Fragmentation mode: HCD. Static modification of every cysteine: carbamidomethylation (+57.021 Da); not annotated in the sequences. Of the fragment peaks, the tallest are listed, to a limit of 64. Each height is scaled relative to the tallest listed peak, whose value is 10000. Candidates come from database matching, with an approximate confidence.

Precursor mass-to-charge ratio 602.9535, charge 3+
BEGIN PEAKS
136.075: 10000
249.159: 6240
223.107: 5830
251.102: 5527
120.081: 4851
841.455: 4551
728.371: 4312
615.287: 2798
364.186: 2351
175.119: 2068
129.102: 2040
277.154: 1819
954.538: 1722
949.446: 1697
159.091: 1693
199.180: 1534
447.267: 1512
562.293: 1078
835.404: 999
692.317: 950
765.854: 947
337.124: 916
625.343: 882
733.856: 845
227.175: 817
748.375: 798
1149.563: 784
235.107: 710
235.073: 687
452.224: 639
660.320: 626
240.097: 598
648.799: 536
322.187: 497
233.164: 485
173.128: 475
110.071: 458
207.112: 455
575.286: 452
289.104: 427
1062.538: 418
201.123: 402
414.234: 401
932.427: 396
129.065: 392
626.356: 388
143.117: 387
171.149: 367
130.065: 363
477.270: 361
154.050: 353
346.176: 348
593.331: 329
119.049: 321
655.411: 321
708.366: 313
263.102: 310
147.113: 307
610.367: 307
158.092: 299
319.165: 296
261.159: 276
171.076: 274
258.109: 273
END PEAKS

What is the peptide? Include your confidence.
YLFSM[+15.9949]SLNSWDGSKR [near certain, 99%]

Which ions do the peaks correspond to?
y1 at 175.119; y4 at 447.267; y5 at 562.293; y6 at 748.375; y7 at 835.404; y8 at 949.446; y9 at 1062.538; y10 at 1149.563; y10^2 at 575.286; y11^2 at 648.799; y12^2 at 692.317; y13^2 at 765.854; b2 at 277.154; y1-17 at 158.092; y8-17 at 932.427; y12-64^2 at 660.320; y13-64^2 at 733.856; a2 at 249.159; int(SL-28) at 173.128; int(SL) at 201.123; int(FS-28) at 207.112; int(LF-28) at 233.164; int(SM[+15.9949]) at 235.073; int(FS) at 235.107; int(LF) at 261.159; imm(F) at 120.081; imm(Y) at 136.075; imm(W) at 159.091